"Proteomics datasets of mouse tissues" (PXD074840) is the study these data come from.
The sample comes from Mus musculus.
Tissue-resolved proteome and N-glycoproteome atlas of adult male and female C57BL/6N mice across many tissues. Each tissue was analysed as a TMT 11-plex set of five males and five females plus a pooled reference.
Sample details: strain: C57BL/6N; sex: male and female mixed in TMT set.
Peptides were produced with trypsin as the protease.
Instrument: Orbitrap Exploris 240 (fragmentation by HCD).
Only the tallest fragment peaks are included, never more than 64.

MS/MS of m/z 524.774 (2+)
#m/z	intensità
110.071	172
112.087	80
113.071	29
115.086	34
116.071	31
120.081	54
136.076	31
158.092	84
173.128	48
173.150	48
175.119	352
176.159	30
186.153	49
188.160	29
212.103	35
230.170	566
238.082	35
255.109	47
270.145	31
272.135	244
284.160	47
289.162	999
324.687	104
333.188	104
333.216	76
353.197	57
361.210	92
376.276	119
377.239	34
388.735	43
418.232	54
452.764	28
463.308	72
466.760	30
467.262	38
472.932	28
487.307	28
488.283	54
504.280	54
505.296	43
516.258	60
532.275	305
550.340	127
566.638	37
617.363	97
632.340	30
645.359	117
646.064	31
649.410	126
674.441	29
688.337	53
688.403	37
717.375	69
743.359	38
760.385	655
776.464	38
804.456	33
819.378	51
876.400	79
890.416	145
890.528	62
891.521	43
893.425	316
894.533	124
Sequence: [TMT6plex]-MGNLDNR [99%]
Modifications: a TMT 6/10/11-plex tag on the N-terminus; Molecular formula: C39[13C]4H74N13[15N]O14S; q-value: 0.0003; Protein match: ATP-binding cassette sub-family D member 3 (Abcd3, P55096); Position in protein: 175-181; Precursor neutral mass: 1047.533 Da; Residues whose order the peaks leave open: none
Peak identities:
imm(R-NH3)	112.09
y1-NH3	158.09
y1	175.12
whole tag	230.17
y2-NH3	272.14
y2	289.16
a1	333.22
b1	361.21
b2	418.23
a3	504.28
parent-NH3 2+	516.26
b3	532.28
a4	617.36
b4	645.36
y6	688.34
b5-NH3	743.36
b5	760.39